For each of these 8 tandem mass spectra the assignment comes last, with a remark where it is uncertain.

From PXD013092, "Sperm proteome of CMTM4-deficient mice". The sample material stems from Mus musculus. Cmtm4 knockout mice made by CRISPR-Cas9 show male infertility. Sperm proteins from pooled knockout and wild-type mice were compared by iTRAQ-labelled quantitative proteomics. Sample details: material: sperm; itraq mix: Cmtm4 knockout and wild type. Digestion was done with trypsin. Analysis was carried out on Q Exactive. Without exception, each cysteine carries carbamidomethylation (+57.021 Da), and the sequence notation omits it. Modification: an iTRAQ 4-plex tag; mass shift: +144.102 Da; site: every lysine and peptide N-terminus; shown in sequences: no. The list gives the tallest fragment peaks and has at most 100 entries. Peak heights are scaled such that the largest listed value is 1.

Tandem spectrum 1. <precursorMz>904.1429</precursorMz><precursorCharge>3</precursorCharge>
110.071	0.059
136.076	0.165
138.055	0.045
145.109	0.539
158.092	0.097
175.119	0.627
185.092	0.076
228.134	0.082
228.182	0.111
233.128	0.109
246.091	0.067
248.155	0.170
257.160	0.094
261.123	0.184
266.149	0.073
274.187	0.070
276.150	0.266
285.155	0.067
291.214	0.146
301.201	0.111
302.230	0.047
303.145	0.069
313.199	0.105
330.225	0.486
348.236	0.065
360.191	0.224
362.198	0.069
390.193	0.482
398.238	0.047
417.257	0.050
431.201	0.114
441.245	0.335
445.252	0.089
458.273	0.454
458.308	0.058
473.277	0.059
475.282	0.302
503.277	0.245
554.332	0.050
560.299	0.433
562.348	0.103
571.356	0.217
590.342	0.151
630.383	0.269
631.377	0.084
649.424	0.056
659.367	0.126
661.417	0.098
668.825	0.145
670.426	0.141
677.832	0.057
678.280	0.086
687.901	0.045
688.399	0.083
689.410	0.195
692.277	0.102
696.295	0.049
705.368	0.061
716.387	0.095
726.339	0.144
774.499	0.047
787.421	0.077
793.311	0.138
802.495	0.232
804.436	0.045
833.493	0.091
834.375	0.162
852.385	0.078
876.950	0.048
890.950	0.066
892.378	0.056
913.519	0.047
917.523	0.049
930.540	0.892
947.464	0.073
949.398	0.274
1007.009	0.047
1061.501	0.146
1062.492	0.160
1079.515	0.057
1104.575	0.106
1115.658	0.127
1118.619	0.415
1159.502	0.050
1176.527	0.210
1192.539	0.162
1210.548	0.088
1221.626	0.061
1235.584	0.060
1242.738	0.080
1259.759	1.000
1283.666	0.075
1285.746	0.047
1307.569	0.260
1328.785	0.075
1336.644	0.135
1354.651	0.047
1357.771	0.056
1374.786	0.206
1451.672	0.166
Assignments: Imm-Y = 136.08, whole tag = 145.11, y1-NH3 = 158.09, y1 = 175.12, PS internal = 185.09, NL internal = 228.13, PY-CO internal = 233.13, a1 = 248.16, y2-NH3 = 257.16, PY internal = 261.12, y2 = 274.19, b1 = 276.15, NLG internal = 285.16, GK-CO internal = 302.23, GK internal = 330.23, PYV internal = 360.19, a2 = 362.20, b2 = 390.19, y4-NH3 = 441.25, N[Deamidated]GK internal = 445.25, y4 = 458.27, PYVL internal = 473.28, a3 = 475.28, b3 = 503.28, y5-NH3 = 554.33, b4 = 560.30, y5 = 571.36, GKPY internal = 590.34, y10²⁺ = 630.38, b5 = 659.37, b11²⁺ = 668.83, y6 = 670.43, y11²⁺ = 687.90, b6 = 716.39, b12²⁺ = 726.34, b7 = 787.42, y7 = 833.49, b14²⁺ = 890.95, y8-NH3 = 913.52, y8 = 930.54, y19²⁺ = 1104.58, b10 = 1221.63, y10-NH3 = 1242.74, y10 = 1259.76, b11 = 1336.64, y11-NH3 = 1357.77, y11 = 1374.79, b12 = 1451.67
Top candidate: MNLGVGAYRDDN[Deamidated]GKPYVLPSVR
Confidence: 0.99
Modifications: deamidation on N12 | Formula: C114[13C]6H192N32[15N]2O35S | From protein: Aspartate aminotransferase, mitochondrial (Got2, P05202) | Residues: 60-81

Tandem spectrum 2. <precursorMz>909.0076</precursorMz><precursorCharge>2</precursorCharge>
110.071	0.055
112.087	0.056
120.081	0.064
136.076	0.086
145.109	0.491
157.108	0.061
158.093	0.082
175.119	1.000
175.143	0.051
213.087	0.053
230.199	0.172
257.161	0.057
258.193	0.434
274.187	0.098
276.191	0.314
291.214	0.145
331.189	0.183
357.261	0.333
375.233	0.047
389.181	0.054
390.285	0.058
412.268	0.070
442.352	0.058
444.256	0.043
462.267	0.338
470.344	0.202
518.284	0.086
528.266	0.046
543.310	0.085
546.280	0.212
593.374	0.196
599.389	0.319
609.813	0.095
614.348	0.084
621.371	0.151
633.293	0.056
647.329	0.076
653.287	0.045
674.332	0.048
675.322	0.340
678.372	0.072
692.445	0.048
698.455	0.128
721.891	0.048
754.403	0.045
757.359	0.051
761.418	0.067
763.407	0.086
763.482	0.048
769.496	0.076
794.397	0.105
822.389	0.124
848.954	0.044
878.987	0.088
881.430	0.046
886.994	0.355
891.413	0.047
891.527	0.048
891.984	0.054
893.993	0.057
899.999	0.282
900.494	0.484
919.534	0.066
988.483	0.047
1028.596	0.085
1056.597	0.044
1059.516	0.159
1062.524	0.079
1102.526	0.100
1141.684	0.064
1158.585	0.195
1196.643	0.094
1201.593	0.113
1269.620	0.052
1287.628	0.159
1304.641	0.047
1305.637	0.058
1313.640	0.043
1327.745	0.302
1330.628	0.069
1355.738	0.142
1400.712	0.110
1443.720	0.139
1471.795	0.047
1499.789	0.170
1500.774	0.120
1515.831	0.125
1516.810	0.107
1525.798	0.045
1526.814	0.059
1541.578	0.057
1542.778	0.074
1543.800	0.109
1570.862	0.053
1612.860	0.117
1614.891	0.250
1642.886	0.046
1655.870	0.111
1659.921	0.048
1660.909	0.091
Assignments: no ion series assigned
Top candidate: no peptide assigned

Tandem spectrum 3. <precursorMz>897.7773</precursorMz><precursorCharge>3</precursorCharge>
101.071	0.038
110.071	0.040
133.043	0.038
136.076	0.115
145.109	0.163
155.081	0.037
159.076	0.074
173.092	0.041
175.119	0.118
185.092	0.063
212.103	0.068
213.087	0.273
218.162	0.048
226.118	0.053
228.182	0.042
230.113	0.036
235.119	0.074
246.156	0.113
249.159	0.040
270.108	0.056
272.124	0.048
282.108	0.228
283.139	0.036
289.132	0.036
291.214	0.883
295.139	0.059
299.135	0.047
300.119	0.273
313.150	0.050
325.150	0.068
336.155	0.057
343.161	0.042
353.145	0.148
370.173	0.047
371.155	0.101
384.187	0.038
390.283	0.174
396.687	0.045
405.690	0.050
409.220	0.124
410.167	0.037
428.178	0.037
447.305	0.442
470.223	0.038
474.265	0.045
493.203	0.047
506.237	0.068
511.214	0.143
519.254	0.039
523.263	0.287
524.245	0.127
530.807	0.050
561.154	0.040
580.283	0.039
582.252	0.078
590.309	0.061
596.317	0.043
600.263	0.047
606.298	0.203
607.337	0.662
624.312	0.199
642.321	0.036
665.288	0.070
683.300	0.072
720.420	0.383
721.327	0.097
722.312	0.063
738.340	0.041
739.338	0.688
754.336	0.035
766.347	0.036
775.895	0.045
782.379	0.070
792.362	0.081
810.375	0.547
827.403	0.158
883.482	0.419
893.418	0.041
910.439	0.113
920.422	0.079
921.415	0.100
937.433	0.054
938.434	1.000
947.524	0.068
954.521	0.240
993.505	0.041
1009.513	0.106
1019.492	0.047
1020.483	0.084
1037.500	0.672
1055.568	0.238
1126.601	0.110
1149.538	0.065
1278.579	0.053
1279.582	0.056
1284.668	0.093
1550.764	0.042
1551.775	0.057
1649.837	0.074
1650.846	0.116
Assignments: Imm-Q = 101.07, Imm-C(cam) = 133.04, Imm-Y = 136.08, whole tag = 145.11, TA-H2O internal = 155.08, SA internal = 159.08, TA internal = 173.09, PD-CO internal = 185.09, AGT-H2O internal = 212.10, PD internal = 213.09, a1 = 218.16, AGT internal = 230.11, b1 = 246.16, PDS-H2O internal = 282.11, y1 = 291.21, PDS internal = 300.12, TAY internal = 336.16, PDSA internal = 371.16, y2 = 390.28, b2 = 409.22, PDSAG internal = 428.18, y3 = 447.31, b3-NH3 = 506.24, b3 = 523.26, y4-NH3 = 590.31, a4 = 596.32, b4-H2O = 606.30, y4 = 607.34, b4 = 624.31, y5 = 720.42, b5-H2O = 721.33, b5-NH3 = 722.31, b5 = 739.34, a6 = 782.38, b6-H2O = 792.36, b6 = 810.38, y6 = 883.48, a7 = 910.44, b7-H2O = 920.42, b7-NH3 = 921.42, b7 = 938.43, y7 = 954.52, a8 = 1009.51, b8-H2O = 1019.49, b8-NH3 = 1020.48, b8 = 1037.50, y8 = 1055.57, y9 = 1126.60, y11 = 1284.67
Top candidate: TYNTN[Deamidated]AQVPDSAGTATAYLCGVK
Confidence: 0.99
Modifications: deamidation on N5 | Formula: C110[13C]6H183N29[15N]2O40S

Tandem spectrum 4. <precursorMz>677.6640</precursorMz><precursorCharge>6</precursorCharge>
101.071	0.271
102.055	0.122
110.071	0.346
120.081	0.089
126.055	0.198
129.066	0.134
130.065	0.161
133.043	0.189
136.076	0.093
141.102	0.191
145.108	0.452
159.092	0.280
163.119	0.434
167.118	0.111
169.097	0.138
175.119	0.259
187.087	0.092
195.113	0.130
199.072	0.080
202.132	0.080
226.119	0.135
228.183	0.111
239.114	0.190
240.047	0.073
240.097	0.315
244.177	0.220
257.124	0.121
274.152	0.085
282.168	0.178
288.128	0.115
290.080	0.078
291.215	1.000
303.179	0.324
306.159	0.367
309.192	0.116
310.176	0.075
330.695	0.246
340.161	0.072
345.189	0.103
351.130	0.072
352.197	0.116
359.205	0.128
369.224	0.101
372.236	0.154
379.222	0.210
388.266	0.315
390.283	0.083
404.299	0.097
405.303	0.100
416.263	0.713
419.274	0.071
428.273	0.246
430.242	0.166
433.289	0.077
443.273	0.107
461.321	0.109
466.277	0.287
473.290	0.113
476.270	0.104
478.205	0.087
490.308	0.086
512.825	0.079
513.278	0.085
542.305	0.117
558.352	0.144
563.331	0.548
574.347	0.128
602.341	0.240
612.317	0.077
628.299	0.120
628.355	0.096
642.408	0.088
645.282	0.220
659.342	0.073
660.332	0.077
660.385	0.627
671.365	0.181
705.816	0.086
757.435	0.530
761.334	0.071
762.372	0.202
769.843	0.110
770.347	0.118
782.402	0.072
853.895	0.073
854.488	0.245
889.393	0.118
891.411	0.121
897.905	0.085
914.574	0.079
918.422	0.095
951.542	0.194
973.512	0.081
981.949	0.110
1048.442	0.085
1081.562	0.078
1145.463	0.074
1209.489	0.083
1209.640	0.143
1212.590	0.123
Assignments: Imm-Q = 101.07, Imm-E = 102.06, Imm-H = 110.07, Imm-C(cam) = 133.04, whole tag = 145.11, Imm-W = 159.09, y1 = 175.12, b1 = 202.13, y5²⁺ = 282.17, b2 = 303.18, y6²⁺ = 330.70, y3-NH3 = 352.20, y3 = 369.22, y7²⁺ = 379.22, a3 = 388.27, b3 = 416.26, y4 = 466.28, y9²⁺ = 476.27, y5 = 563.33, a4 = 574.35, b4 = 602.34, y6 = 660.39, y7 = 757.44, b5 = 762.37, y8 = 854.49, b6 = 891.41, y9 = 951.54
Top candidate: GTIWCEQPAPSSSHQHQHQQQQQQQPPPPPPPPR isolated at M+1
Confidence: 0.75

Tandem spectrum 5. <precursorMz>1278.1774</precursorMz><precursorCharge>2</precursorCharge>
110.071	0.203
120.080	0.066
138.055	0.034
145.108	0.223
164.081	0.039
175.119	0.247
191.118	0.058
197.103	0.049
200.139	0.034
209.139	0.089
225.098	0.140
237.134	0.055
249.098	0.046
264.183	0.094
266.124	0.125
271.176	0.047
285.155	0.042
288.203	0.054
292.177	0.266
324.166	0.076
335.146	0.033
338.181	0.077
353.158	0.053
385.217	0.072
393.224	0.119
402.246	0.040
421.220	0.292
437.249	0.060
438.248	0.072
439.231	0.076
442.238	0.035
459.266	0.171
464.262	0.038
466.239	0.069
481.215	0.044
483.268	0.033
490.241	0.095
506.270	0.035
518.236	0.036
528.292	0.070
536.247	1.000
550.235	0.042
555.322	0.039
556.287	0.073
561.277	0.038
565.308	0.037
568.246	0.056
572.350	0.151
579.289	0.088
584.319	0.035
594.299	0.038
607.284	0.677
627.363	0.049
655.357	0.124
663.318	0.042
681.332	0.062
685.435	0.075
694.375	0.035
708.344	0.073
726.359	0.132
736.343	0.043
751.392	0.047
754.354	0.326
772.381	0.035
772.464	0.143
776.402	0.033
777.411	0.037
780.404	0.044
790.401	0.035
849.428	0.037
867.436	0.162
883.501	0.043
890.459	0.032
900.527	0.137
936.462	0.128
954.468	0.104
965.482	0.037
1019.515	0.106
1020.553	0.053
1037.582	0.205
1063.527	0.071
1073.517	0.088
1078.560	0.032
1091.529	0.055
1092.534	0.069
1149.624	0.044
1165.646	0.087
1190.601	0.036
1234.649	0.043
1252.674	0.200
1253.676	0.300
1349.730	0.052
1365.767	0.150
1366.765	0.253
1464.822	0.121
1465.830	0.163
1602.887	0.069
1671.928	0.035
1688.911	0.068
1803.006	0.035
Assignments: Imm-H = 110.07, Imm-F = 120.08, whole tag = 145.11, y1 = 175.12, SH-CO internal = 197.10, HV-CO internal = 209.14, SH internal = 225.10, HV internal = 237.13, a1 = 264.18, QH internal = 266.12, y2-NH3 = 271.18, LGN internal = 285.16, y2 = 288.20, b1 = 292.18, SHV internal = 324.17, SQH-H2O internal = 335.15, LSH internal = 338.18, SQH internal = 353.16, y3-NH3 = 385.22, a2 = 393.22, y3 = 402.25, b2 = 421.22, LSHV internal = 437.25, y4-NH3 = 442.24, y4 = 459.27, ISQH internal = 466.24, SQHQ internal = 481.22, b3-H2O = 518.24, b3 = 536.25, y5-NH3 = 555.32, y5 = 572.35, a4 = 579.29, b4 = 607.28, y6 = 685.44, a5 = 726.36, b5-H2O = 736.34, b5 = 754.35, y7 = 772.46, b6-H2O = 849.43, b6 = 867.44, y8-NH3 = 883.50, y8 = 900.53, b7-H2O = 936.46, b7 = 954.47, y9-NH3 = 1020.55, y9 = 1037.58, a8 = 1063.53, b8-H2O = 1073.52, b8 = 1091.53, b8 13C = 1092.53, y10 = 1165.65, b9 = 1190.60, y11 = 1252.67, y11 13C = 1253.68, y12 = 1365.77, y13 = 1464.82, y13 13C = 1465.83, y15 = 1688.91
Top candidate: FEN[Deamidated]AFLSHVISQHQSLLGNIR
Confidence: 0.99
Modifications: deamidation on N3 | Formula: C112[13C]3H179N32[15N]O33 | From protein: ATP synthase F(1) complex subunit alpha, mitochondrial (Atp5f1a, Q03265) | Residues: 507-527

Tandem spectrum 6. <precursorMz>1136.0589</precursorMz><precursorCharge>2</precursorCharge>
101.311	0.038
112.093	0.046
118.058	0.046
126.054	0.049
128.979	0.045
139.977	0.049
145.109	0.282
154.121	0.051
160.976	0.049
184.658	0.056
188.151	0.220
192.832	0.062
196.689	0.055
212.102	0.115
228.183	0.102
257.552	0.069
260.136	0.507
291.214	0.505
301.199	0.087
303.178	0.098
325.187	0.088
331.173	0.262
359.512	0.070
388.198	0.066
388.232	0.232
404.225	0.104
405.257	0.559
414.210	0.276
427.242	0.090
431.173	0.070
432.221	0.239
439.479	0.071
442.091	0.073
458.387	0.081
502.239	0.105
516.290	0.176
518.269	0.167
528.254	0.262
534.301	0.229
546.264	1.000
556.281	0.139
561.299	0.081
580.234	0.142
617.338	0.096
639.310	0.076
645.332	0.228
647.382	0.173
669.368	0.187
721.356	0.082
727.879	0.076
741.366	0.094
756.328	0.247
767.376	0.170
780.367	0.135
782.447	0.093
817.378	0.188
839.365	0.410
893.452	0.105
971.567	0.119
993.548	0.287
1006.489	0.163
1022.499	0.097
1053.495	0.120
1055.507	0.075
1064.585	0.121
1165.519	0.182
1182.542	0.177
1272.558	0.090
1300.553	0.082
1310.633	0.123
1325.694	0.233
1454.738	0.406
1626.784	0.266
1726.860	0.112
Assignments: whole tag = 145.11, PN internal = 212.10, b1 = 260.14, y1 = 291.21, a2 = 303.18, PNI internal = 325.19, b2 = 331.17, y2-NH3 = 388.23, a3 = 404.23, y2 = 405.26, b3-H2O = 414.21, b3 = 432.22, a4 = 518.27, b4-H2O = 528.25, b4 = 546.26, y3 = 556.28, a5 = 617.34, b5 = 645.33, y4 = 669.37, y12²⁺ = 727.88, y5 = 782.45, b7 = 817.38, y7 = 993.55, y18²⁺ = 1006.49, y8 = 1064.59, y11 = 1325.69, y12 = 1454.74, y14 = 1626.78
Top candidate: DATNVGDEGGFAPNILENK plus a sodium ion in place of a proton (+21.982 Da), site not determined
Confidence: 0.90
From protein: Alpha-enolase (Eno1, P17182) | Residues: 203-221

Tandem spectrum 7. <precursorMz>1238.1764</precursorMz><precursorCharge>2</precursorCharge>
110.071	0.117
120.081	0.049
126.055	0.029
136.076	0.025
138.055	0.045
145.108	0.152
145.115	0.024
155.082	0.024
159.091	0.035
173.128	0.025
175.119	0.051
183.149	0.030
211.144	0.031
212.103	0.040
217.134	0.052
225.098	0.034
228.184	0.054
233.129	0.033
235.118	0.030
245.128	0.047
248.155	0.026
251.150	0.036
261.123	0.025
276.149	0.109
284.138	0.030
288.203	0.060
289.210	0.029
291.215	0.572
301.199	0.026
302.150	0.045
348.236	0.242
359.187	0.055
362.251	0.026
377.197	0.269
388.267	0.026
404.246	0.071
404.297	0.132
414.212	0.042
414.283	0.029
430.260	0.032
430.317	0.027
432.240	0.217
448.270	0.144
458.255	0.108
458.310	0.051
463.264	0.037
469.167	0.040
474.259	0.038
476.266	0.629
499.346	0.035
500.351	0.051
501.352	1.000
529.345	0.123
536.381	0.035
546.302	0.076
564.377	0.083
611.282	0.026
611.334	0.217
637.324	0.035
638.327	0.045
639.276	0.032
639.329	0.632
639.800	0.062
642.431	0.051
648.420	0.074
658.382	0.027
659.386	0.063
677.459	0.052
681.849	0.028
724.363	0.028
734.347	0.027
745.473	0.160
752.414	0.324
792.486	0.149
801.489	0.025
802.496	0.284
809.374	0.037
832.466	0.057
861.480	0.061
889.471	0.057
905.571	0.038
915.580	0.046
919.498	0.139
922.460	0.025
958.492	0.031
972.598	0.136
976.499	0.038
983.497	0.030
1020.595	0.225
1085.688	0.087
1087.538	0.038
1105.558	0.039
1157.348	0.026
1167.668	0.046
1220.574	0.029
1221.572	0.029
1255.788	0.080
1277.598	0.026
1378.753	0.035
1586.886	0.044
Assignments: Imm-F = 120.08, Imm-Y = 136.08, whole tag = 145.11, y1 = 291.22, y2 = 348.24, y3 = 463.26, a2 = 536.38, y4-CH4SO = 546.30, b2 = 564.38, y5-CH4SO = 659.39, b3 = 677.46, b4 = 792.49, b5 = 905.57, y7-CH4SO = 919.50, y7 = 983.50, b6 = 1020.60, b7 = 1167.67, b9 = 1378.75
Top candidate: FKLDLDFPNLPYLM[Oxidation]DGK isolated at M+1
Confidence: 0.90
Lower-ranked matches: FKLDLDFPNLP[Oxidation]YLMDGK isolated at M+1 0.05
Modifications: oxidation on M14 | Formula: C108[13C]9H180N23[15N]3O30S | From protein: Glutathione S-transferase Mu 5 (Gstm5, P48774) | Residues: 54-70

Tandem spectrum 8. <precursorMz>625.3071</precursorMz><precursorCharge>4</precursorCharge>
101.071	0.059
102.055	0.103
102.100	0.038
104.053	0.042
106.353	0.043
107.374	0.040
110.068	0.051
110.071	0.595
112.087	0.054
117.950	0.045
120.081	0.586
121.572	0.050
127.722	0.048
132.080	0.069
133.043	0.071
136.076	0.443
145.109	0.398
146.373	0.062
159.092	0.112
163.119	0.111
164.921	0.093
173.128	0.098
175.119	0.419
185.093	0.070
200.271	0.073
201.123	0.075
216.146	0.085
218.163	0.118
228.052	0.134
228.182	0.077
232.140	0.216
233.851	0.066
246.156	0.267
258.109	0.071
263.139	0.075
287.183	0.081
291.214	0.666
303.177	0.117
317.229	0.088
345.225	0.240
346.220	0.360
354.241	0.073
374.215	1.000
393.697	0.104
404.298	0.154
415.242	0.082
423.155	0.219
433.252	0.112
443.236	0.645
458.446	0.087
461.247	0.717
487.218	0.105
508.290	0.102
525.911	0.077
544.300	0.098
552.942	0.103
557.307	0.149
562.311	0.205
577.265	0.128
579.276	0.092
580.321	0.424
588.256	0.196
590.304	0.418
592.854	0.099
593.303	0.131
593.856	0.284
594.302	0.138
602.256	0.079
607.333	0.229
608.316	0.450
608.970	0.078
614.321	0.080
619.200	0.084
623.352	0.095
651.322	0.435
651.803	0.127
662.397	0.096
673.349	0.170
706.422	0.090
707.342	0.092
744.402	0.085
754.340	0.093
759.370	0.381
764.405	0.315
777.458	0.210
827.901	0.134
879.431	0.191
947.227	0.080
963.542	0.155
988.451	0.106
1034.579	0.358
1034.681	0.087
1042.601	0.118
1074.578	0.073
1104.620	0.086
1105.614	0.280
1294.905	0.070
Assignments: Imm-E = 102.06, Imm-H = 110.07, Imm-R-NH3 = 112.09, Imm-F = 120.08, whole tag = 145.11, y1 = 175.12, b1 = 232.14, a2 = 317.23, b2 = 345.23, b4 = 557.31, b10²⁺ = 577.27, y5 = 594.30, b5 = 614.32, y6 = 651.32, y12²⁺ = 673.35, b12²⁺ = 707.34, y14²⁺ = 759.37, y7 = 764.41, y15²⁺ = 827.90
Top candidate: SIPDGTEHGDFLALDLGGTNFR plus a sodium ion in place of a proton (+21.982 Da), site not determined
Confidence: 0.90
From protein: Hexokinase-1 (Hk1, P17710) | Residues: 574-595